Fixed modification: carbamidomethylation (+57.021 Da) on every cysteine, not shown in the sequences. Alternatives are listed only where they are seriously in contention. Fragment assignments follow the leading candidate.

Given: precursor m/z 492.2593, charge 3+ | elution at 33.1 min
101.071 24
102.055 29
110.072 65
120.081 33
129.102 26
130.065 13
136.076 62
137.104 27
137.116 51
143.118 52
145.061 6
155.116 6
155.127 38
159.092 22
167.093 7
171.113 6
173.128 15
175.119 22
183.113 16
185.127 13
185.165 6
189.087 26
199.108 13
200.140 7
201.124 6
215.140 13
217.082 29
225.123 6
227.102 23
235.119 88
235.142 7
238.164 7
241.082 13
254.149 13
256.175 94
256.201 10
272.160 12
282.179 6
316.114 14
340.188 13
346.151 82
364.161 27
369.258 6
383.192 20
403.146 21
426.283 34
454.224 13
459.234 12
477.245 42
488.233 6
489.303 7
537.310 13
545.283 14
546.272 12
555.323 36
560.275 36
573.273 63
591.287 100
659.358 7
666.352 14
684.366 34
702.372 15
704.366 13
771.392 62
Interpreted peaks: imm E 102.055, imm H 110.072, y1-H2O 137.116, int. GI-CO 143.118, y1 155.127, int. GI 171.113, int. IS-CO 173.128, int. IS-H2O 183.113, int. SE-CO 189.087, int. PE-CO 199.108, int. IS 201.124, int. IT 215.140, int. SE 217.082, int. PE 227.102, b2 235.119, y2-H2O 238.164, int. GIT-H2O 254.149, y2 256.175, int. GIT 272.160, int. EEG 316.114, int. PEL 340.188, b3-H2O 346.151, b3 364.161, y3 369.258, int. SEEG 403.146, y4 426.283, b4-H2O 459.234, b4 477.245, y5-H2O 537.310, y5 555.323, b5-H2O 573.273, b5 591.287, y6-H2O 666.352, y6 684.366, b6 704.366, y7 771.392
Likeliest peptide: HPELNISEEGITK[Label:13C(6)15N(2)]
Estimated confidence: almost certain
Modified residues: a heavy SILAC label on K13
Molecular formula: C57[13C]6H103N15[15N]2O23
Calculated mass: 1473.7555 Da
Backbone bonds with an ion: 11 of 12
Protein: Nucleolar transcription factor 1 (UBTF, P17480)
Organism: Homo sapiens
Precursor neutral mass: 1473.756 Da
Order taken from the database: H1-P2

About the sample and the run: Origin (species): Homo sapiens. Sample details: strain: HEK293T; material: nuclear extract pull-down; extract: mononucleosome pull-down, in-gel digest; bait: H2AK119ub1 mononucleosome and unmodified H2A mononucleosome mixed. Digestion of the proteins employed trypsin. Data were collected with HCD fragmentation on Q Exactive.